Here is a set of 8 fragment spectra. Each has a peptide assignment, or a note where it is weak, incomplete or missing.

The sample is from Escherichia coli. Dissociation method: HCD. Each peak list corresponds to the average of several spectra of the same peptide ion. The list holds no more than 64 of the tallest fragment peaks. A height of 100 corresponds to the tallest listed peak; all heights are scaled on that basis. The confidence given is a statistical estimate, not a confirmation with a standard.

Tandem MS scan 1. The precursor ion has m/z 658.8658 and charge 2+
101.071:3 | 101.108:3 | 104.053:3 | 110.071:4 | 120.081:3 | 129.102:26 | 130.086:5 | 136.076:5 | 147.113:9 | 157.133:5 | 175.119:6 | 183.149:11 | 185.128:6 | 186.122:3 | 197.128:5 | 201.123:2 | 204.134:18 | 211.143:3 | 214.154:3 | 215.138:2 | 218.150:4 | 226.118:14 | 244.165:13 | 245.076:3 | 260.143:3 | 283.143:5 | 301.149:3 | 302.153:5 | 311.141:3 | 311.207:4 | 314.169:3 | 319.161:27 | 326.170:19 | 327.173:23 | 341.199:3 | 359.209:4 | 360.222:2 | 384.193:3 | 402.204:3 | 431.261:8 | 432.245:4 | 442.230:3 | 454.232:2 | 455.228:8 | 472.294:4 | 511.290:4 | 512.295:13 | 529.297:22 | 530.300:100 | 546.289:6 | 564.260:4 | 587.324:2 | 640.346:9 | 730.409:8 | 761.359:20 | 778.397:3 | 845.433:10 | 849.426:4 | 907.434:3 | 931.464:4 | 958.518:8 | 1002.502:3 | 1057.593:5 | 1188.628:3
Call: KMVIN(+0.98)ALN(+0.98)ANVK
P(correct): 98%
Could also be: none
Theoretical neutral mass: 1315.7170 Da; Share of listed intensity explained: 27%
Peak assignments:
a1	101.108
imm(M)	104.053
y1-H2O	129.102
y1-NH3	130.086
y1	147.113
b2	260.143
b3-H2O	341.199
b3	359.209
y3	360.222
y4	431.261
b4	472.294
y10 2+	529.297
y5	546.289
b5	587.324
b6-H2O	640.346
y7	730.409
y8	845.433
y9	958.518
y10	1057.593
y11	1188.628

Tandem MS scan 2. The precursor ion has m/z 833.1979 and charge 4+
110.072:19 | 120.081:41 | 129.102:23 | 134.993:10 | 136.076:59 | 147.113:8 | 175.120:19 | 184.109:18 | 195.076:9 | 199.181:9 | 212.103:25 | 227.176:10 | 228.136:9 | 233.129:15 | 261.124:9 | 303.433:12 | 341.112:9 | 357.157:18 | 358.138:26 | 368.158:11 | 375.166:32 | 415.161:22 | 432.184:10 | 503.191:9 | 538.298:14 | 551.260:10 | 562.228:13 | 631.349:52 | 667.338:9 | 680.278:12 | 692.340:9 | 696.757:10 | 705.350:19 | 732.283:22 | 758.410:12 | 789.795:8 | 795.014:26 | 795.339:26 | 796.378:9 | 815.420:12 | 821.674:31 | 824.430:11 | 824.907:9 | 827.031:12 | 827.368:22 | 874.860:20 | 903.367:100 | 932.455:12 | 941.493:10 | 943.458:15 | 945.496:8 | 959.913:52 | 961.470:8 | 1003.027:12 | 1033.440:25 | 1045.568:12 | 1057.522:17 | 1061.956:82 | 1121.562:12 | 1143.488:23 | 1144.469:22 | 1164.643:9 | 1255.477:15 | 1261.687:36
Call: KIQDAGLSQISVTN(+0.98)SAINNLPPDVDLVITHR
P(correct): 20%
Could also be: KIQDAGLSQISVTNSAIN(+0.98)NLPPDVDLVITHR (20%); KIQDAGLSQISVTNSAINN(+0.98)LPPDVDLVITHR (15%); another sequence or form (45%)
Localization is not certain.
Peak assignments for the leading candidate:
imm(H)	110.072
y1	175.120
b5-H2O	538.298
y11 2+	631.349
b9	941.493
y19 2+	1045.568
y10	1164.643
y11	1261.687

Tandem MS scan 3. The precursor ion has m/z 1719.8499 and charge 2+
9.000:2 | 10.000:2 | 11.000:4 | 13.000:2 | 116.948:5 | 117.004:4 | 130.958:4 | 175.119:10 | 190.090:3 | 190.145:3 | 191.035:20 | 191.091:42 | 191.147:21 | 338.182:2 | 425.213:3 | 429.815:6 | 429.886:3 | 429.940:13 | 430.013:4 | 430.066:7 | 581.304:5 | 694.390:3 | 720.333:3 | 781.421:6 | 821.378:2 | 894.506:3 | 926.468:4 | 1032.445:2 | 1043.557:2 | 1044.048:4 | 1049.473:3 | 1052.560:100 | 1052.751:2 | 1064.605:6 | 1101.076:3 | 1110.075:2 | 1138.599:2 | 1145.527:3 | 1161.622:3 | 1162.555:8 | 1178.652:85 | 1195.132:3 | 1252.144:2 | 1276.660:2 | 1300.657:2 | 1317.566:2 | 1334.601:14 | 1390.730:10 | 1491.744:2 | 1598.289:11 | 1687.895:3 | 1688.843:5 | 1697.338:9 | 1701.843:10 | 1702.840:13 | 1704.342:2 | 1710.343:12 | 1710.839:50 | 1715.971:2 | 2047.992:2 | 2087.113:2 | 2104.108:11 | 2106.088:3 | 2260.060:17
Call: LEYQWTN(+0.98)NIGDANTIGTRPDNGLLSLGVSYR
P(correct): 70%
Could also be: LEYQWTNN(+0.98)IGDANTIGTRPDNGLLSLGVSYR (25%)
Localization is not certain.
Peak assignments for the leading candidate:
y1	175.119
y2	338.182
y3	425.213
y5	581.304
y6	694.390
b5	720.333
y7	781.421
b6	821.378
y8	894.506
b8-H2O	1032.445
y20-H2O 2+	1043.557
y20-NH3 2+	1044.048
y20 2+	1052.560
y10	1064.605
y21-H2O 2+	1101.076
y21 2+	1110.075
b9-H2O	1145.527
y11-NH3	1161.622
y11	1178.652
y23 2+	1195.132
y24 2+	1252.144
y12-NH3	1276.660
y25-H2O 2+	1300.657
b11-H2O	1317.566
y13	1390.730
parent-H2O 2+	1710.839
y20	2104.108

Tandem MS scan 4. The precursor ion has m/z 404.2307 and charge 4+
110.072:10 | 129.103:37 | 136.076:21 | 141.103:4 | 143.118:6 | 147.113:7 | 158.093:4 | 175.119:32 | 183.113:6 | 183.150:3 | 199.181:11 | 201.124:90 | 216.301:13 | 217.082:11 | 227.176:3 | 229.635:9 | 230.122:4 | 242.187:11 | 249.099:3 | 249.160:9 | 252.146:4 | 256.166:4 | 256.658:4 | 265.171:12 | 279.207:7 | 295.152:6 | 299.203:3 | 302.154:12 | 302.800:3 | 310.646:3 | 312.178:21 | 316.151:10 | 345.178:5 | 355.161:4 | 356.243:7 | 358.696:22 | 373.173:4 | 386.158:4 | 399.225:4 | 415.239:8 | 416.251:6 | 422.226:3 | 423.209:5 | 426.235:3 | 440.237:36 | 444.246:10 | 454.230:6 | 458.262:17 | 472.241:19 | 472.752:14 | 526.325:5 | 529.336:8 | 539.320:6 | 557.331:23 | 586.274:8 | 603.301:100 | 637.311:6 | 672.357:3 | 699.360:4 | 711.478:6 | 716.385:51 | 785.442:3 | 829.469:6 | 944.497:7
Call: LKTDVIDLLYQHR
P(correct): 99%
Could also be: none
Theoretical neutral mass: 1612.8937 Da; Share of listed intensity explained: 62%
Peak assignments:
imm(H)	110.072
imm(Y)	136.076
y1-NH3	158.093
y1	175.119
internal-LL-CO	199.181
internal-TD	217.082
internal-LL	227.176
b4 2+	229.635
b2	242.187
y2-NH3	295.152
y4 2+	302.154
y2	312.178
internal-TDV	316.151
internal-KTD	345.178
y5 2+	358.696
y6 2+	415.239
y3-H2O	422.226
y3-NH3	423.209
y3	440.237
internal-KTDV	444.246
b4	458.262
y7 2+	472.752
a5	529.336
b5-H2O	539.320
b5	557.331
y4-NH3	586.274
y4	603.301
y5-NH3	699.360
y5	716.385
b7	785.442
y6	829.469
y7	944.497

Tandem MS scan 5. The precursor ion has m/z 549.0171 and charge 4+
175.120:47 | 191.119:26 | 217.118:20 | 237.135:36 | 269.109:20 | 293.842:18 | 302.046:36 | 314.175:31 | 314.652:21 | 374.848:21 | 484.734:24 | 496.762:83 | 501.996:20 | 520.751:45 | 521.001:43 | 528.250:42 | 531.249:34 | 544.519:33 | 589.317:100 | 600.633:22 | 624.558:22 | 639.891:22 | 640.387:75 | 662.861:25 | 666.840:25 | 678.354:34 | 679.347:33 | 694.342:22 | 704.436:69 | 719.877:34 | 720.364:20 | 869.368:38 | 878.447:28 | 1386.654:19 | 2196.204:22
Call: LGSHNDMNFGKGTSSRDTLR
P(correct): 90%
Could also be: none
Theoretical neutral mass: 2192.0393 Da; Share of listed intensity explained: 39%
Peak assignments:
y1	175.120
y17 4+	484.734
y9 2+	496.762
y19 4+	520.751
y19 4+ iso1	521.001
parent-H2O 4+	544.519
y11 2+	589.317
y12 2+	662.861
y13 2+	719.877
b8	869.368

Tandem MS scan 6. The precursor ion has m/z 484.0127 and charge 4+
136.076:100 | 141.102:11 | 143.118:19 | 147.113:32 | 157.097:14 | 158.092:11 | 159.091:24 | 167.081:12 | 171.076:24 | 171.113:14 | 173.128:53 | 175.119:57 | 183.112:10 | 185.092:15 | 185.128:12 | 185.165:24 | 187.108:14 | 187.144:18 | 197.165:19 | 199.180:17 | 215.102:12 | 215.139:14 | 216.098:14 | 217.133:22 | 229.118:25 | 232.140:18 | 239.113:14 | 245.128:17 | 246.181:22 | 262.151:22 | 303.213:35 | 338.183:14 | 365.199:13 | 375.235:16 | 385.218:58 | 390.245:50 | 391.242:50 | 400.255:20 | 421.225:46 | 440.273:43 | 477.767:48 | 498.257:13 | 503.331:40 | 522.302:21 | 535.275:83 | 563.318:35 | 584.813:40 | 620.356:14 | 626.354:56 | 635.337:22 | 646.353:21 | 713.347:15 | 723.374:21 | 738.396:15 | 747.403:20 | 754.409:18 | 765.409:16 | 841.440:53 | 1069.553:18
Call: KITGYTTVDISQWHRK
P(correct): 99%
Could also be: none
Theoretical neutral mass: 1932.0217 Da; Share of listed intensity explained: 51%
Peak assignments:
imm(Y)	136.076
y1	147.113
imm(W)	159.091
internal-VD-CO	187.108
internal-IT-CO	187.144
internal-VD	215.102
internal-IT	215.139
internal-SQ	216.098
internal-DI	229.118
y2	303.213
b4	400.255
y6 2+	421.225
y3	440.273
y7 2+	477.767
y8 2+	535.275
b5	563.318
y9 2+	584.813
y4	626.354
y10 2+	635.337
b6-H2O	646.353
y5	754.409
b7	765.409
y6	841.440
y8	1069.553

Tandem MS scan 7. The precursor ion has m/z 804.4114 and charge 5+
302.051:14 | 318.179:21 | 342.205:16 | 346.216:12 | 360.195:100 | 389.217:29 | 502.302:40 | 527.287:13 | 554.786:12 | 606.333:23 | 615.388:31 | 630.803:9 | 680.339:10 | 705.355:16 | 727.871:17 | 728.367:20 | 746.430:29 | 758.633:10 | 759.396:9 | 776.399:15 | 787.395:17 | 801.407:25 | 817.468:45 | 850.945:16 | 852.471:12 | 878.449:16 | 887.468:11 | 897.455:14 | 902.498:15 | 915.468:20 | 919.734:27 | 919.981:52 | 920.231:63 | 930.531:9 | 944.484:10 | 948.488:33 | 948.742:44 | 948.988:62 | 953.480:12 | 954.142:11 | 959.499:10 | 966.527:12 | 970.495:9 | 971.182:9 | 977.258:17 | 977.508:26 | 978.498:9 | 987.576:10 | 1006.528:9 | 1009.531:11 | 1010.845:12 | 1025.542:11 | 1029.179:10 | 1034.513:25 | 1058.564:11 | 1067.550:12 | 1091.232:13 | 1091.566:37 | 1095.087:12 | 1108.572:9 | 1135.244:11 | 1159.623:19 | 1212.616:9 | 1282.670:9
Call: LLDPNRFHDFAQFVEEQKN(+0.98)YRPVADAVAMLLAGNK
P(correct): 90%
Could also be: none
Theoretical neutral mass: 4017.0207 Da; Share of listed intensity explained: 36%
Peak assignments:
y3	318.179
b3	342.205
y4	389.217
y5	502.302
b9 2+	554.786
y6	615.388
b12 2+	727.871
b12 2+ iso1	728.367
y7	746.430
b13 2+	801.407
y8	817.468
b14 2+	850.945
y17 2+	902.498
b15 2+	915.468
y18 2+	966.527
y10	987.576
b28 3+	1091.566
y20 2+	1095.087
b9	1108.572
b29 3+	1135.244
y21 2+	1159.623
y23 2+	1282.670

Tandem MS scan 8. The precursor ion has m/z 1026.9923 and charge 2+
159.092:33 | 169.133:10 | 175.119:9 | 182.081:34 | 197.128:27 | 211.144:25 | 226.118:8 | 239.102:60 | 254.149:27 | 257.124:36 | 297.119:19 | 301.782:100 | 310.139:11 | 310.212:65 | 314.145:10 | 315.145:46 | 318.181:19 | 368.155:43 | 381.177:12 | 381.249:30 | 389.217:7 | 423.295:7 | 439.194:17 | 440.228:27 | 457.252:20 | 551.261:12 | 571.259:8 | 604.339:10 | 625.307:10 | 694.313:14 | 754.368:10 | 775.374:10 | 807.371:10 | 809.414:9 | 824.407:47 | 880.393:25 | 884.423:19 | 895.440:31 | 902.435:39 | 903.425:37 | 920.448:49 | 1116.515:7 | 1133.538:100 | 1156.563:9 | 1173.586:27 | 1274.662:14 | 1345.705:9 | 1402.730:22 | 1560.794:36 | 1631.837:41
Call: LGFASNTTQPGVWQGQAAGY
P(correct): 90%
Could also be: none
Theoretical neutral mass: 2051.9701 Da; Share of listed intensity explained: 45%
Peak assignments:
imm(W)	159.092
y1	182.081
y2	239.102
internal-PGV	254.149
internal-GQA	257.124
y3	310.139
internal-QGQ	314.145
b3	318.181
y4	381.177
b4	389.217
internal-PGVW	440.228
internal-PGVWQG	625.307
y7	694.313
y8	880.393
b9-H2O	902.435
b9-NH3	903.425
b9	920.448
y11-NH3	1116.515
y11	1133.538
b12-NH3	1156.563
b12	1173.586